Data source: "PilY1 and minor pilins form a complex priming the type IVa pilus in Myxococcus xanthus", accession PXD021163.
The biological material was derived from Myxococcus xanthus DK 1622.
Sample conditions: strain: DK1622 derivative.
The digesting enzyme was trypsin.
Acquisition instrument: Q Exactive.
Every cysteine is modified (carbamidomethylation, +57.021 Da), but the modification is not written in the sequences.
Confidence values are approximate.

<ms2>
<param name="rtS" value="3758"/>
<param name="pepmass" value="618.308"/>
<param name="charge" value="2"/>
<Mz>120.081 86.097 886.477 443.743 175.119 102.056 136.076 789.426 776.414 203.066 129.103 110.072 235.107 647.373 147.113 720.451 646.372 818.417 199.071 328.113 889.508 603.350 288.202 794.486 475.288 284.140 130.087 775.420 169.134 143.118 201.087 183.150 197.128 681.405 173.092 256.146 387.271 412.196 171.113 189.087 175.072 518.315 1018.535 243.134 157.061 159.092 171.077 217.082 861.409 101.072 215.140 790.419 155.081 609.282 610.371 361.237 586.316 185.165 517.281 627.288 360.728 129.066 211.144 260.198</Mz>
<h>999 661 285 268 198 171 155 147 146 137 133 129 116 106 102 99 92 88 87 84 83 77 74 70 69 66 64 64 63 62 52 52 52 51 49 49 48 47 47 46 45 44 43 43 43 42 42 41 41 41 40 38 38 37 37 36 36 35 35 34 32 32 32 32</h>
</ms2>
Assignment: SDFPWQNTIK
Reliability: very strong
Modifications: none
Molecular formula: C57H82N14O17
Calculated monoisotopic mass: 1234.5982 Da
Matched intensity: 55%
Cleavages seen: 7 of 9
From protein: RibD domain protein (MXAN_1801, Q1DBC6)
Position in protein: 88-97
Precursor neutral mass: 1234.601 Da
Assignments:
86.097  imm. L/I
101.072  imm. Q
120.081  imm. F
129.103  y1-H2O
130.087  y1-NH3
147.113  y1
159.092  imm. W
175.072  a2
197.128  internal TI-H2O
203.066  b2
215.140  internal TI
256.146  internal PW-CO
260.198  y2
284.140  internal PW
412.196  internal PWQ
443.743  y7++
475.288  y4
517.281  y8++
586.316  y5-NH3
603.350  y5
627.288  internal PWQNT
789.426  y6
886.477  y7